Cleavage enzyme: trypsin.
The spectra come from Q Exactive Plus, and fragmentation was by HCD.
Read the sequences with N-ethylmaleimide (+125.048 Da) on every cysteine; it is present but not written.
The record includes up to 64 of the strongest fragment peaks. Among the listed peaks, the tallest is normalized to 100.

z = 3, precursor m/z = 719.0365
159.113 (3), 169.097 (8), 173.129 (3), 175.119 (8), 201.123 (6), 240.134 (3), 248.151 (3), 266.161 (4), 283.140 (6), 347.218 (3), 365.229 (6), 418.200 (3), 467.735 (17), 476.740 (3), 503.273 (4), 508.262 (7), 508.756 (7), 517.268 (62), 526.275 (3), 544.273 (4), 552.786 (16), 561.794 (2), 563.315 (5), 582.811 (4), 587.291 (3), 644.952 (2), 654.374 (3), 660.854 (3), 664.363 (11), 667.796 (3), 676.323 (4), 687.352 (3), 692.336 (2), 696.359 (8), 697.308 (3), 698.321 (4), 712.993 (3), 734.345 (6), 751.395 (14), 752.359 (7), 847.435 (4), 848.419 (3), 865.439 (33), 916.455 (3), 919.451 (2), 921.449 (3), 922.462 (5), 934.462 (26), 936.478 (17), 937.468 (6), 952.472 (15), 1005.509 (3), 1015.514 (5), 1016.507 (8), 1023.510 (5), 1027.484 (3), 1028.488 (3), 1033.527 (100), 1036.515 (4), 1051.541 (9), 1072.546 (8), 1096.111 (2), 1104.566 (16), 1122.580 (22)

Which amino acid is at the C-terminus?
That is arginine (R).

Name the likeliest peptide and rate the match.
{"VTPHSTEISVAPANSTSTTVR": "high, 99%"}

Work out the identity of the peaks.
169.097 -> int AP; 173.129 -> a2; 175.119 -> y1; 201.123 -> b2; 240.134 -> int APA; 283.140 -> int PAN; 467.735 -> b9-H2O++; 476.740 -> b9++; 508.262 -> y10-H2O++; 508.756 -> y10-NH3++; 517.268 -> y10++; 526.275 -> b10++; 544.273 -> y11-NH3++; 552.786 -> y11++; 561.794 -> b11++; 563.315 -> y5; 664.363 -> y6; 734.345 -> b7-H2O; 751.395 -> y7; 752.359 -> b7; 847.435 -> b8-H2O; 848.419 -> y8-NH3; 865.439 -> b8; 919.451 -> y9-NH3; 934.462 -> b9-H2O; 936.478 -> y9; 952.472 -> b9; 1015.514 -> y10-H2O; 1016.507 -> y10-NH3; 1033.527 -> y10; 1051.541 -> b10; 1104.566 -> y11; 1122.580 -> b11

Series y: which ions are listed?
y1, y5, y6, y7, y9, y10 and y11.

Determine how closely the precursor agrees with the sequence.
A theoretical m/z of 719.0378 puts the error at -1.9 ppm.

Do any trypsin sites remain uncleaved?
There are none.